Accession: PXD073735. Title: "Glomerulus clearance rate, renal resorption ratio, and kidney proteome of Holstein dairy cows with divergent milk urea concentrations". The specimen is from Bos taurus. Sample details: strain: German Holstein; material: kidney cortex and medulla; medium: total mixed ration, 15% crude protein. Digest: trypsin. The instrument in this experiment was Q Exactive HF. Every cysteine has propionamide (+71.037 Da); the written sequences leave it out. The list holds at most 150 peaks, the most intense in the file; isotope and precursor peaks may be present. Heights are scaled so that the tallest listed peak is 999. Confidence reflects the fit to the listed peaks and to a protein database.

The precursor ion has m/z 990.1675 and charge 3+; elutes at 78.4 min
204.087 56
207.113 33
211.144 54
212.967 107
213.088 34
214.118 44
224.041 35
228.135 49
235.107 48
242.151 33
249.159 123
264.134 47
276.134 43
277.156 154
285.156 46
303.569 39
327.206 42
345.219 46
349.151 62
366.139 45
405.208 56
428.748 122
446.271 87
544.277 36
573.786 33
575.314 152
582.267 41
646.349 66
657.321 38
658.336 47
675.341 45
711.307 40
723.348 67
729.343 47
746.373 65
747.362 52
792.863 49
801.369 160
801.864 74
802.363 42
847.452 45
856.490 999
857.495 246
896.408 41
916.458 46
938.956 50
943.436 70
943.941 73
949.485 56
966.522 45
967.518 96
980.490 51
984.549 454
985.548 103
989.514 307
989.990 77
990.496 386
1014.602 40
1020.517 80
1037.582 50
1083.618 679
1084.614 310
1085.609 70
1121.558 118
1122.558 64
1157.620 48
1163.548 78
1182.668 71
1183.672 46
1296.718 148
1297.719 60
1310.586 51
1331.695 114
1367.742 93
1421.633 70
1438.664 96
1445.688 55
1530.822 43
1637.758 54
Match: YLLGNNASENSFQYANVVQPLAETGLR, probability 0.99
Modified residues: none | Elemental formula: C131H202N36O43 | Precursor mass error: +2.7 ppm | Bond coverage: 16 of 26 | Organism: Bos taurus | Neutral mass: 2967.481 Da | Order not shown by the fragments: Y1-L2, L3-N6, S8-S11, P20-L21, G25-R27
Fragment ions: int SF-CO 207.11, int PL 211.14, int NV 214.12, int VQ 228.14, int SF 235.11, a2 249.16, int FQ 276.13, b2 277.16, int LGN 285.16, y3 345.22, int NSF 349.15, y8 2+ 428.75, y4 446.27, b5-NH3 544.28, y5 575.31, y6 646.35, b6-H2O 657.32, b6 675.34, b7-NH3 729.34, b7 746.37, y8 856.49, y8 isotope 857.50, y9-H2O 966.52, y9-NH3 967.52, y9 984.55, y9 isotope 985.55, y10 1083.62, y10 isotope 1084.61, y10 2nd isotope 1085.61, b11 1163.55, y11 1182.67, y11 isotope 1183.67, y12 1296.72, y12 isotope 1297.72, b12 1310.59, y13 1367.74, b13-NH3 1421.63, b13 1438.66, y14 1530.82
Apparently also in the isolation window: VPVLDHWWQTETGSPITASCIGLGNSK [z=3] - y4 405.21, y10 1020.52, y11 1121.56, y13 1331.70